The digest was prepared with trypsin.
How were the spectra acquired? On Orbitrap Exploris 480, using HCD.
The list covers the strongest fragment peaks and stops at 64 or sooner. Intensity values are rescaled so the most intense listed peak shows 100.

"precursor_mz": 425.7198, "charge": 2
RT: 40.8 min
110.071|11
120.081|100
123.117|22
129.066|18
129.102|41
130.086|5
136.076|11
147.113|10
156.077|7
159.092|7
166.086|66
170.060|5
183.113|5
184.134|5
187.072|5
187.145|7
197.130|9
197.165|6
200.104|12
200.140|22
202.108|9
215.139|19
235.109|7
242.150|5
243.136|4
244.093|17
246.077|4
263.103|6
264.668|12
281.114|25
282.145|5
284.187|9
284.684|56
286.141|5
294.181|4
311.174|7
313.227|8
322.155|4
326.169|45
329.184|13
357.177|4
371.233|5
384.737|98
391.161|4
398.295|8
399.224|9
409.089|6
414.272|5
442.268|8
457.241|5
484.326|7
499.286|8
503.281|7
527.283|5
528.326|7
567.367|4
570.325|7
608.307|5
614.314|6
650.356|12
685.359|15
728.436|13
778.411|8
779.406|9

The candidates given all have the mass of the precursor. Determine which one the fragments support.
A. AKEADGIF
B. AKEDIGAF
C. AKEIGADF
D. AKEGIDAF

The answer is C.

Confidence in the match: very high
Ions assigned:
- 120.081: imm F
- 166.086: y1+
- 183.113: b2-NH3+
- 200.140: b2+
- 242.150: internal IGA
- 244.093: internal GAD
- 263.103: y2-H2O+
- 281.114: y2+
- 311.174: b3-H2O+
- 329.184: b3+
- 357.177: internal IGAD
- 391.161: y4-H2O+
- 414.272: a4+
- 442.268: b4+
- 499.286: b5+
- 570.325: b6+
- 685.359: b7+
- 779.406: y7+